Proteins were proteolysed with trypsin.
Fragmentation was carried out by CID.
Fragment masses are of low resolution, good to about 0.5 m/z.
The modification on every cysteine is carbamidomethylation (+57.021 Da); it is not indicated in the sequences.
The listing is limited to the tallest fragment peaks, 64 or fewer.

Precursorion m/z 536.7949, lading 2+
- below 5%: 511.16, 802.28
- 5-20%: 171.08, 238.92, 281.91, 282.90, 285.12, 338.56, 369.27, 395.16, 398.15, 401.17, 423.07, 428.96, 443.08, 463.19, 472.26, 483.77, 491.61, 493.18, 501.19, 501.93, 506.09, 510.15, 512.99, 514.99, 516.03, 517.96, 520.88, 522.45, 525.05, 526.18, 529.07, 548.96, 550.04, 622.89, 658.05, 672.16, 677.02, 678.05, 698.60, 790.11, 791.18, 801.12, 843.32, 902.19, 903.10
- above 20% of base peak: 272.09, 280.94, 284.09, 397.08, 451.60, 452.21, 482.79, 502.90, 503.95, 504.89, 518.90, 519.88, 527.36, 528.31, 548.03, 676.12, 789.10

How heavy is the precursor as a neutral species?
That works out to 1071.575 Da: (m/z − 1.00728) × 2.

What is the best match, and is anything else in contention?
AVLLQM[Oxidation]EPR
Reliability: near certain, 99%
Lower-ranked matches: none in contention

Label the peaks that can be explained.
[(171.08, "b2"), (272.09, "y2"), (284.09, "b3"), (338.56, "y5 2+"), (395.16, "y6 2+"), (397.08, "b4"), (398.15, "b4 M+1"), (401.17, "y3"), (451.60, "y7 2+"), (501.19, "y8 2+"), (525.05, "b5"), (527.36, "precursor-H2O 2+"), (548.03, "y4"), (548.96, "y4 M+1"), (658.05, "y5-H2O"), (672.16, "b6"), (676.12, "y5"), (677.02, "y5 M+1"), (789.10, "y6"), (790.11, "y6 M+1"), (801.12, "b7"), (802.28, "b7 M+1"), (902.19, "y7")]

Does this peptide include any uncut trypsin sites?
Missed sites: 0.